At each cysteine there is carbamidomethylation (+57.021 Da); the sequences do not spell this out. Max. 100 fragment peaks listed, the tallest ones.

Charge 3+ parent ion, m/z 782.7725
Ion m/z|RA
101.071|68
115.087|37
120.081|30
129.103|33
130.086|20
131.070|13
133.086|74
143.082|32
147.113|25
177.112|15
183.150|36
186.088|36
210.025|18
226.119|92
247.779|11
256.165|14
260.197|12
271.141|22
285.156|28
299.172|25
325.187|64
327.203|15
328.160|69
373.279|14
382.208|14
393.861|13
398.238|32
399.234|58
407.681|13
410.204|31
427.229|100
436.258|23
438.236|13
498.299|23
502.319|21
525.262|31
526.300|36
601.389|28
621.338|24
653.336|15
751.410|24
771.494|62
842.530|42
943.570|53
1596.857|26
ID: AAQGVVPQPLNAEQTAGLVELLK (almost certain, 99%)
Molecular formula: C104H176N28O33 | Precursor error: +0.1 ppm
What each peak is:
ion	m/z
imm. Q	101.07
a2+	115.09
y1-H2O+	129.10
y1-NH3+	130.09
b2+	143.08
y1+	147.11
internal-QG	186.09
internal-PQ	226.12
internal-GVV	256.17
y2+	260.20
b3+	271.14
internal-QGV	285.16
internal-LNA	299.17
internal-VPQ	325.19
b4+	328.16
y3+	373.28
a5+	399.23
b5-NH3+	410.20
b5+	427.23
a6+	498.30
y4+	502.32
internal-PLNAE	525.26
b6+	526.30
y5+	601.39
b8+	751.41
y7+	771.49
y8+	842.53
y9+	943.57

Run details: Protease used: trypsin. The mass spectrometer used for acquisition was Orbitrap Fusion. Multiply charged fragments may be listed at their singly charged m/z, since the data were charge-deconvoluted.